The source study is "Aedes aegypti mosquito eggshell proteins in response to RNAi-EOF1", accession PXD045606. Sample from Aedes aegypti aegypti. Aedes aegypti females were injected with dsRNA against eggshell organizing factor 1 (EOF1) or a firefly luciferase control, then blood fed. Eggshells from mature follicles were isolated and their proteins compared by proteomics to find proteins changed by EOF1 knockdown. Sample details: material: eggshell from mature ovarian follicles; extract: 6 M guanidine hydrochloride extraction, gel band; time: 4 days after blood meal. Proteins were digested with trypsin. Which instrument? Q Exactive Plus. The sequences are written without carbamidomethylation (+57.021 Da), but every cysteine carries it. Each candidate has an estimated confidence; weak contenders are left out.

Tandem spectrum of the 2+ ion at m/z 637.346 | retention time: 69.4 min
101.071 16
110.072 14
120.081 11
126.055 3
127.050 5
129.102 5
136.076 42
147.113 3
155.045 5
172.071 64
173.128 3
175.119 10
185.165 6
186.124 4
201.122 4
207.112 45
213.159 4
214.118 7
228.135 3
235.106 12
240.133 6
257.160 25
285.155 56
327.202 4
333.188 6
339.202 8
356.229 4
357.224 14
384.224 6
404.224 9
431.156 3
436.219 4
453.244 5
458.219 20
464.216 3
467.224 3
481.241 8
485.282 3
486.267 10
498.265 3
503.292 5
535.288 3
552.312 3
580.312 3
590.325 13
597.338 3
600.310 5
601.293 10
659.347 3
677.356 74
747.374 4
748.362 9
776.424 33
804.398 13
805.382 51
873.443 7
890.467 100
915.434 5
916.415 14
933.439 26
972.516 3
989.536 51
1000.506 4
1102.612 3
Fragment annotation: 175.119 y1, 333.188 y3, 404.224 y4, 503.292 y5, 590.325 y6, 677.356 y7, 776.424 y8, 890.467 y9, 989.536 y10, 1102.612 y11, 172.071 b2, 285.155 b3, 384.224 b4, 498.265 b5, 597.338 b6, 485.282 y5-H2O, 486.267 y5-NH3, 659.347 y7-H2O, 873.443 y9-NH3, 972.516 y10-NH3, 155.045 b2-NH3, 481.241 b5-NH3, 580.312 b6-NH3, 257.160 a3, 356.229 a4, 185.165 int IV-CO, 186.124 int VN-CO, 213.159 int IV, 214.118 int VN, 228.135 int NI, 327.202 int NIV
Top candidate: GNIVNVSSVAGTR (99%)
Mods: none
Elemental formula: C52H92N18O19
Calculated mass: 1272.6786 Da
Bonds covered: 10 of 12
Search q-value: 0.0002
Measured neutral mass: 1272.677 Da
Stretches of unproven order: G1-N2, G11-T12